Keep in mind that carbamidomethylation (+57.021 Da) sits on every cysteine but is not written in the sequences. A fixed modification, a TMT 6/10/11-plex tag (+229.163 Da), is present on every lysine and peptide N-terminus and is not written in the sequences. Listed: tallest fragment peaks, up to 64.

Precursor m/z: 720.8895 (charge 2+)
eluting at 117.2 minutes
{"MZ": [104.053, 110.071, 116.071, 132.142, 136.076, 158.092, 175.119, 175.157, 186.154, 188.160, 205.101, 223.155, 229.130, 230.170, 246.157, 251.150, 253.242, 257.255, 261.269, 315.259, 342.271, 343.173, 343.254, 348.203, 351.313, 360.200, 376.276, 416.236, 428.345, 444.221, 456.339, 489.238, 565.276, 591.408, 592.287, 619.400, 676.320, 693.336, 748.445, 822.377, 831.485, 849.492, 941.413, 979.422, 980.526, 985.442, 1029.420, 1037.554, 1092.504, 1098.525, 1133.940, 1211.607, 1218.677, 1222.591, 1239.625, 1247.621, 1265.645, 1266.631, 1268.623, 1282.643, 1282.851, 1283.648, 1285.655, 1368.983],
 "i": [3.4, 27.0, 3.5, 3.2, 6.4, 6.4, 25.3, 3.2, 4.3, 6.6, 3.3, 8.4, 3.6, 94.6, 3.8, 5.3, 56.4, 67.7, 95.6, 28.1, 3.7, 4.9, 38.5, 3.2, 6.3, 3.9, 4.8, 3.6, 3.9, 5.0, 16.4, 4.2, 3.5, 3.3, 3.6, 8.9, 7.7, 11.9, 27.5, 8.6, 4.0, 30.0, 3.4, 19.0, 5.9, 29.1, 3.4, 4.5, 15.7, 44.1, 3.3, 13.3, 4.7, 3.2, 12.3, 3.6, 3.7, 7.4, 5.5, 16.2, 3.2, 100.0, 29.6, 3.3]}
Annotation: y1+ 175.119, y2+ 246.157, y3+ 360.200, y5+ 592.287, y6+ 693.336, y7+ 822.377, y8+ 985.442, y9+ 1098.525, b1+ 343.254, b2+ 456.339, b3+ 619.400, b4+ 748.445, b5+ 849.492, b6+ 980.526, y1-NH3+ 158.092, y2-NH3+ 229.130, y3-NH3+ 343.173, y4-NH3+ 444.221, b5-H2O+ 831.485, a1+ 315.259, a2+ 428.345, a3+ 591.408, imm M 104.053, imm Y 136.076, cleaved tag 230.170
ID: IIYETMTNAR - confident
Molecular formula: C60[13C]4H106N15[15N]O19S
Error: -0.1 ppm
Explained intensity: 42%
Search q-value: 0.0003
Protein match: Nucleolysin TIA-1/TIAR (MGAL_10B070940, A0A8B6E3L4)
Location: 40-49
Observed mass: 1439.764 Da
Order not shown by the fragments: none

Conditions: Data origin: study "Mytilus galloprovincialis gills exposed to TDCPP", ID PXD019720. Sample source (organism): Mytilus galloprovincialis. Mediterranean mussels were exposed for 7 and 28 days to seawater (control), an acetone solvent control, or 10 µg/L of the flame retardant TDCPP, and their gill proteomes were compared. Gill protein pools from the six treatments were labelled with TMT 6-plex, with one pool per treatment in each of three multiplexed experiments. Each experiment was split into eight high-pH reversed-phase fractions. Conditions of this sample: run type: fraction series; material: gills; mixed conditions: control, solvent control (acetone) and TDCPP 10 µg/L at 7 and 28 days; extract: high pH reversed-phase peptide fraction; fraction: fraction 6. Protein digestion was performed with trypsin. What were the spectra measured on? LTQ Orbitrap Elite.